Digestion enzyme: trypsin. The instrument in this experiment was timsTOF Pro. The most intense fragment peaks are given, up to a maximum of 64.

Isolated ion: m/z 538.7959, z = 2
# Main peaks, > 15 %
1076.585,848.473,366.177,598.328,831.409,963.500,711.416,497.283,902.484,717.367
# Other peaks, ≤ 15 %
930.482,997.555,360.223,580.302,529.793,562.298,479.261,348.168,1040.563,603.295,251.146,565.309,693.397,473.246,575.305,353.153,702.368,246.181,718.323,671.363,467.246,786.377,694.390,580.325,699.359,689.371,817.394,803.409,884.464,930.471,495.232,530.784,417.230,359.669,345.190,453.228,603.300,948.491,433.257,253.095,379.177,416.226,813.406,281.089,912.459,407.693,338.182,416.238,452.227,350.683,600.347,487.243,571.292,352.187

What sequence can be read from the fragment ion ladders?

The neutral mass calculated from the precursor m/z 538.7959 and charge 2+ is 1075.577 Da.

y ladder from the C-terminus, baseline water + proton = 19.018:
y2 246.181: +227.163 = a gap (could be K + V, in either order)
y3 360.223: +114.042 = N
y4 497.283: +137.060 = H
y5 598.328: +101.045 = T
y6 711.416: +113.088 = L/I
y7 848.473: +137.057 = H
y8 963.500: +115.027 = D
Subtract the last y ion from the whole peptide (MH+): 113.08 = L/I

Reading from the N-terminal end, the b series starts at a proton (1.007):
b? 366.177: +365.170 = an unassigned stretch
b? 479.261: +113.084 = L/I
b? 580.302: +101.041 = T
b? 717.367: +137.065 = H
b? 831.409: +114.042 = N
b? 930.482: +99.073 = V
Step from the last b ion to MH+ less water: 128.09 = K

LDHLTHNVK is the matched peptide, and its calculated mass is 1075.577 Da. Note that the steps do not separate L from I.

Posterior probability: 0.99
Interpreted peaks:
246.181,y2
360.223,y3
497.283,y4
598.328,y5
711.416,y6
848.473,y7
963.500,y8
366.177,b3
479.261,b4
580.302,b5
717.367,b6
831.409,b7
930.482,b8
580.325,y5-H2O
693.397,y6-H2O
694.390,y6-NH3
416.226,y7-NH3 2+
473.246,y8-H2O 2+
348.168,b3-H2O
562.298,b5-H2O
699.359,b6-H2O
813.406,b7-H2O
407.693,b7-NH3 2+
338.182,a3
689.371,a6
803.409,a7
902.484,a8
529.793,parent-H2O 2+
1076.585,parent
253.095,internal DH
452.227,internal THNV